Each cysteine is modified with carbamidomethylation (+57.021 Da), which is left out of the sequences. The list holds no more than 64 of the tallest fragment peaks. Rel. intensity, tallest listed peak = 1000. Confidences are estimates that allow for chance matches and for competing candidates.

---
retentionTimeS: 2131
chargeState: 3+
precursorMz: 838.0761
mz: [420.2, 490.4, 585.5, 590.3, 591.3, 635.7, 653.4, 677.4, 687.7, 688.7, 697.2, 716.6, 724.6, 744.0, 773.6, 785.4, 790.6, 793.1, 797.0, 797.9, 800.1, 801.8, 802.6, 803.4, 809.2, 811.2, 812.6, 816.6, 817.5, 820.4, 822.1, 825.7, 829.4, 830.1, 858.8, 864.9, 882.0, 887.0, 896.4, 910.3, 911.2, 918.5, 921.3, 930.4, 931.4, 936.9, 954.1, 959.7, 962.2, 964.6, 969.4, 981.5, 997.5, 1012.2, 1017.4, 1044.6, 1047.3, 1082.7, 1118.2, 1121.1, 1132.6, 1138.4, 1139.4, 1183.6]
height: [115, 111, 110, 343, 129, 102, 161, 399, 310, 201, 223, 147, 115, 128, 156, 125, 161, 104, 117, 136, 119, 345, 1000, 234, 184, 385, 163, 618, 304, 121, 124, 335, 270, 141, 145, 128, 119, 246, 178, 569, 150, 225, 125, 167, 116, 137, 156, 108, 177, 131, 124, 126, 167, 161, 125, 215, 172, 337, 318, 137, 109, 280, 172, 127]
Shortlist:
- TCEVYSGIGGNPTTGEVLSGLAAMK | 90%
Formula: C106H174N28O38S2
Calculated monoisotopic mass: 2511.1985 Da
Precursor error: +3.2 ppm
Intensity explained: 40%
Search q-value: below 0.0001
Neutral mass: 2511.206 Da
Explained peaks: 420.2 -> y(4) | 590.3 -> y(6) | 591.3 -> y(6) 13C | 677.4 -> y(7) | 687.7 -> y(14)++ | 773.6 -> y(16)++ | 801.8 -> y(17)++ | 812.6 -> b(16)++ | 858.8 -> y(18)++ | 887.0 -> y(19)++ | 910.3 -> b(8) | 911.2 -> b(8) 13C | 918.5 -> b(18)++ | 930.4 -> y(20)++ | 962.2 -> b(19)++ | 1012.2 -> y(21)++ | 1047.3 -> b(21)++ | 1082.7 -> b(22)++ | 1118.2 -> b(23)++ | 1138.4 -> b(11) | 1139.4 -> b(11) 13C | 1183.6 -> b(24)++

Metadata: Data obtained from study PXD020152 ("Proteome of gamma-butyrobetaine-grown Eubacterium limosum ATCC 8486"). Source organism: Eubacterium limosum. Experimental condition: strain: ATCC 8486; genome: CP019962.1; material: cells; treatment: gamma-butyrobetaine as growth substrate; dose: 50 mM; medium: defined anaerobic low salt medium. Protease for the digest: trypsin. Instrument for these spectra: Orbitrap Fusion. Fragments were measured at unit resolution, so match them within 0.5 m/z.